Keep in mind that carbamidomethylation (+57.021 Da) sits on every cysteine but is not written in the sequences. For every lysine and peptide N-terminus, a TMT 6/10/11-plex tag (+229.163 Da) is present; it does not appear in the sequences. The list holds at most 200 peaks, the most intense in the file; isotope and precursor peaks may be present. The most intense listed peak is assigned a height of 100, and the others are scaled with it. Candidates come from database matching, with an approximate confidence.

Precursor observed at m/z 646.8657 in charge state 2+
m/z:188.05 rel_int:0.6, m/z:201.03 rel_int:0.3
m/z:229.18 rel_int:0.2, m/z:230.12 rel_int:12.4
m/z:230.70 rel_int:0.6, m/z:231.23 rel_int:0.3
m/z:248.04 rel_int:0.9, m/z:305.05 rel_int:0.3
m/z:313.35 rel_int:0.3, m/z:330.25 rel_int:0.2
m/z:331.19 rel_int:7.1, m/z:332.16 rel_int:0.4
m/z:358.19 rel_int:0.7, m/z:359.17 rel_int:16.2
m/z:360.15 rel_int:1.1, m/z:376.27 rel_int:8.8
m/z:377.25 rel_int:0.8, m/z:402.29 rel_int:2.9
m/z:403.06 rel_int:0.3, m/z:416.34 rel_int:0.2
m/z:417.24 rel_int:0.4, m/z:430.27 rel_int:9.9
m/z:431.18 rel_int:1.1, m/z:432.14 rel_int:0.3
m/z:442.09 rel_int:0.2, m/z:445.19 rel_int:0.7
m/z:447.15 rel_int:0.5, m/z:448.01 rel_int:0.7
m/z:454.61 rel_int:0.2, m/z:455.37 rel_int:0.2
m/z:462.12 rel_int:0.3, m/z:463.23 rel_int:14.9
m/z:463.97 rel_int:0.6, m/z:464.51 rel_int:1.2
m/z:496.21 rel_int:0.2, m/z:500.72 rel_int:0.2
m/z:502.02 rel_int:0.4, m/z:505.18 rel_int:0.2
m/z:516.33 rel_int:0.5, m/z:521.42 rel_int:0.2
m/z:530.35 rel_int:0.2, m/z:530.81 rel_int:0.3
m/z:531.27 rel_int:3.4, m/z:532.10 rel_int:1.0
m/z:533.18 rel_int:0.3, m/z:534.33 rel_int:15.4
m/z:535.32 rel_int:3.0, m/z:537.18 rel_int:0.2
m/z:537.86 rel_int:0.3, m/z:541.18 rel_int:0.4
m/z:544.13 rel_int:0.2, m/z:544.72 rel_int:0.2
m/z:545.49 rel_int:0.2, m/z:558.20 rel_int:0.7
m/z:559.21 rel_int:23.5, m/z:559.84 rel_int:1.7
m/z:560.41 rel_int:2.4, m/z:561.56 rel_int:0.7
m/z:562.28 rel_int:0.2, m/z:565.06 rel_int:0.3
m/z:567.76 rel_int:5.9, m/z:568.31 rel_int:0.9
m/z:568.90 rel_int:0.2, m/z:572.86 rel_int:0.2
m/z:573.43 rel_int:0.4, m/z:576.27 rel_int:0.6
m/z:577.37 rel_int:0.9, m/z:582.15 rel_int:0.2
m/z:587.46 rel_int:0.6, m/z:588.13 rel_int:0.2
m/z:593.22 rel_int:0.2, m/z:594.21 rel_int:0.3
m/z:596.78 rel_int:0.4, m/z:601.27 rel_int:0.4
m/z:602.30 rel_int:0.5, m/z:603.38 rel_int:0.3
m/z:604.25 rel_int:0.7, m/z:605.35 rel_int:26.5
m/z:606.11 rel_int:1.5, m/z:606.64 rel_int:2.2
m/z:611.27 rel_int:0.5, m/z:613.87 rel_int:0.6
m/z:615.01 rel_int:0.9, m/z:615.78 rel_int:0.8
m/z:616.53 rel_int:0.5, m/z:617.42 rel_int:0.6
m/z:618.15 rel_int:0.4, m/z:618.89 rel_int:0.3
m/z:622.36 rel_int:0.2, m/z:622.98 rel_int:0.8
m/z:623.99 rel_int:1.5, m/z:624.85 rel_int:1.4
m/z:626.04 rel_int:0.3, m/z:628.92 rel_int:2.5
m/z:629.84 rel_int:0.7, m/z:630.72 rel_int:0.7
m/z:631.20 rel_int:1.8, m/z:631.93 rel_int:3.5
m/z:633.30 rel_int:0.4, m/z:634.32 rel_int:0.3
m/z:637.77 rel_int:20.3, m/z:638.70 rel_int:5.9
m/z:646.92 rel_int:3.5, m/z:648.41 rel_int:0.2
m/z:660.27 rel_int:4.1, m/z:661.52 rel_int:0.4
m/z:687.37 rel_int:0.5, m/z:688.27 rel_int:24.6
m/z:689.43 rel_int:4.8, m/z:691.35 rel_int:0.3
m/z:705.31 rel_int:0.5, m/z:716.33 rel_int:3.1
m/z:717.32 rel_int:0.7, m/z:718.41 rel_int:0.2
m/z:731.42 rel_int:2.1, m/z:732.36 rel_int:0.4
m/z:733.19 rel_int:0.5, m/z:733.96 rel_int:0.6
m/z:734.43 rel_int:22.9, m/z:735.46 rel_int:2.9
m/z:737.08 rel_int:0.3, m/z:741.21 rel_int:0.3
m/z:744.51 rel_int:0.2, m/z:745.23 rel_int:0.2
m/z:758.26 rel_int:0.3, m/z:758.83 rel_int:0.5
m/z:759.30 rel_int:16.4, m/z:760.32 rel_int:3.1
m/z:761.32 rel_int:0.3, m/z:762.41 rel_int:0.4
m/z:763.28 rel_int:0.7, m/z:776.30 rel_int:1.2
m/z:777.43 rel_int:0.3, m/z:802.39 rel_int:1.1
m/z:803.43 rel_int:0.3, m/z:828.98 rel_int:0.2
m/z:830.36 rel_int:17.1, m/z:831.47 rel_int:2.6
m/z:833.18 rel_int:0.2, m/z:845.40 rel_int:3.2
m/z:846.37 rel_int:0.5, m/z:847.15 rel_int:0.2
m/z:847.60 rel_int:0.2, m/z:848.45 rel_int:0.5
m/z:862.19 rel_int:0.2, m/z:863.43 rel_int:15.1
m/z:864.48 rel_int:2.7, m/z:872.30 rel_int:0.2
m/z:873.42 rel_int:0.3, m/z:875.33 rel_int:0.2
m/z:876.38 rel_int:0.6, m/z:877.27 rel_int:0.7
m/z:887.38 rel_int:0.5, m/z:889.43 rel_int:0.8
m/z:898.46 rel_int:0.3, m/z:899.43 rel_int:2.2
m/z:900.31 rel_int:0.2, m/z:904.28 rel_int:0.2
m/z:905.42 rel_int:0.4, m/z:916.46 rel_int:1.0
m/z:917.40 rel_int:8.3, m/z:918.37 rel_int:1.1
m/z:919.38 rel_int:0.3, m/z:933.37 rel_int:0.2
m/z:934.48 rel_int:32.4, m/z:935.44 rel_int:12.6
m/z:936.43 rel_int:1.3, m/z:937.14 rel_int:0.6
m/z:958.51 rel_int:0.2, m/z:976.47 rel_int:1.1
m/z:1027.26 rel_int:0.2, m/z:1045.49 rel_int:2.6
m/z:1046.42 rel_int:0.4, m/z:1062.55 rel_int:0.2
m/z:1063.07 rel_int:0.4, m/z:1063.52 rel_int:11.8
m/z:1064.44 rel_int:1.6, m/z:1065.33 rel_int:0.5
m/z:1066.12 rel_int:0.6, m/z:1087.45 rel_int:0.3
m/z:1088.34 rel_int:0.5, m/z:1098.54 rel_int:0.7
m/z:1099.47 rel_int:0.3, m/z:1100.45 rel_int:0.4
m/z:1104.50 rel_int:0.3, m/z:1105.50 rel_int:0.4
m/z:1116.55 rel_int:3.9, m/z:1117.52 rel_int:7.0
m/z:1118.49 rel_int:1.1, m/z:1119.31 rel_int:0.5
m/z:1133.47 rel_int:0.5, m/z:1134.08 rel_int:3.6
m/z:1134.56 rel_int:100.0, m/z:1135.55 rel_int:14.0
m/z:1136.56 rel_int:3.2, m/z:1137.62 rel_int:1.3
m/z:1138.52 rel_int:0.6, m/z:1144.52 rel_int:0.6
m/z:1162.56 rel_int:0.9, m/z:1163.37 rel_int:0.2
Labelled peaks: 934.48 y7+, 605.35 y4+, 688.27 b4+, 559.21 b3+, 734.43 y5+, 637.77 precursor-H2O++, 830.36 b6+, 759.30 b5+, 359.17 b1+, 534.33 y3+, 863.43 y6+, 463.23 y2+, 935.44 y7+ 13C, 430.27 b2+, 376.27 y1+, 917.40 b7+, 331.19 a1+, 689.43 b4+ 13C, 660.27 a4+, 531.27 a3+, 845.40 y6-H2O+, 716.33 y5-H2O+, 760.32 b5+ 13C, 535.32 y3+ 13C, 735.46 y5+ 13C, 402.29 a2+, 864.48 y6+ 13C, 831.47 b6+ 13C, 899.43 b7-H2O+, 731.42 a5+, 431.18 b2+ 13C, 918.37 b7+ 13C, 360.15 b1+ 13C, 377.25 y1+ 13C, 717.32 y5-H2O+ 13C, 846.37 y6-H2O+ 13C, 900.31 b7-H2O+ 13C
Suggested sequence: EAEEAASK
Chance of being right: 99%
Other contenders: n/a
Molecular formula: C49[13C]8H95N11[15N]2O20 | Monoisotopic mass: 1291.7025 Da | Error: +11.1 ppm | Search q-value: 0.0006 | Neutral mass: 1291.717 Da | Stretches of unproven order: none

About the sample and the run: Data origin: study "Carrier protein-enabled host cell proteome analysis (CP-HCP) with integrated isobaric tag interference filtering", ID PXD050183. Biological source: Escherichia coli. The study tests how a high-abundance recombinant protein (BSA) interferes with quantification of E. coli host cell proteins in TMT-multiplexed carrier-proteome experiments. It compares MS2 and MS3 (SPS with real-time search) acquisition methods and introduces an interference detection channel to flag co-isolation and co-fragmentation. DH5-alpha E. coli grown in LB, lysed, trypsin-digested, TMT-labelled and multiplexed with varying carrier proteome and BSA; analysed on Orbitrap Fusion by data-dependent MS2 or SPS-MS3 with real-time search. Sample details: strain: DH5-alpha; material: cell lysate digest; medium: LB broth. Proteolysis: trypsin. The fragmentation method was CID, and the measurements were made on Orbitrap Fusion. MS2 resolution: low (0.5 m/z tolerance).